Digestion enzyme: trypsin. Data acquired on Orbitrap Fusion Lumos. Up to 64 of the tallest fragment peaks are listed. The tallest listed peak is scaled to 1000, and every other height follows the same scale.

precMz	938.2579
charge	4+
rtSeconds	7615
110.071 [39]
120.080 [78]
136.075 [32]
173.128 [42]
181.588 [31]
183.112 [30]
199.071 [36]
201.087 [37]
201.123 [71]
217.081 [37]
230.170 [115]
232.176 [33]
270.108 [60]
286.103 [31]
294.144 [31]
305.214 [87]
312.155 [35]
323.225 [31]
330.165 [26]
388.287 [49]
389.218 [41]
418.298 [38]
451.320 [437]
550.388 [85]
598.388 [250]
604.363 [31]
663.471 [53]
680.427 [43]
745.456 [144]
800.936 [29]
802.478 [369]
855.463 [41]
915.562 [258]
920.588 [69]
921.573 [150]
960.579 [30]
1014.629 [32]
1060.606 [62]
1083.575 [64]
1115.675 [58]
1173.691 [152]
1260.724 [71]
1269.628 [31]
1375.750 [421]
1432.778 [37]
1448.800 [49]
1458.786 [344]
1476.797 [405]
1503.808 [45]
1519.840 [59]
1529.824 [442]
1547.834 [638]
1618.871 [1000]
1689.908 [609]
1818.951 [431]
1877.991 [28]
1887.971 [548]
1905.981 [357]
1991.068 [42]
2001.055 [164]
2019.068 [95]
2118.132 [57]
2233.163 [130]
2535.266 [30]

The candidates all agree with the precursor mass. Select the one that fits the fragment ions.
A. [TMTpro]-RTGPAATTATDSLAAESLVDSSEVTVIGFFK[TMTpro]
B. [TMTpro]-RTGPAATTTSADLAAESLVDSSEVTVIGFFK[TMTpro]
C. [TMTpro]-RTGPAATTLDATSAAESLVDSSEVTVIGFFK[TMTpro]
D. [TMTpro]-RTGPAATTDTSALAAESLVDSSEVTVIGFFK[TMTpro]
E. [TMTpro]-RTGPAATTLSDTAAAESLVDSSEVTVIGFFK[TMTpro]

E - [TMTpro]-RTGPAATTLSDTAAAESLVDSSEVTVIGFFK[TMTpro].

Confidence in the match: almost certain, 99%
Assignments: {"120.080": "Imm-F", "173.128": "internal LS-CO", "183.112": "internal LS-H2O", "199.071": "internal DT-H2O", "201.087": "internal AE", "201.123": "internal LS", "217.081": "internal DT", "305.214": "cleaved tag", "312.155": "internal ESL-H2O", "330.165": "internal ESL", "451.320": "y1", "598.388": "y2", "745.456": "y3", "800.936": "b14-H2O^2+", "802.478": "y4", "915.562": "y5", "1014.629": "y6", "1060.606": "b8", "1115.675": "y7", "1173.691": "b9", "1260.724": "b10", "1375.750": "b11", "1448.800": "a12", "1458.786": "b12-H2O", "1476.797": "b12", "1519.840": "a13", "1529.824": "b13-H2O", "1547.834": "b13", "1618.871": "b14", "1689.908": "b15", "1818.951": "b16", "1877.991": "a17", "1887.971": "b17-H2O", "1905.981": "b17", "1991.068": "a18", "2001.055": "b18-H2O", "2019.068": "b18", "2118.132": "b19", "2233.163": "b20"}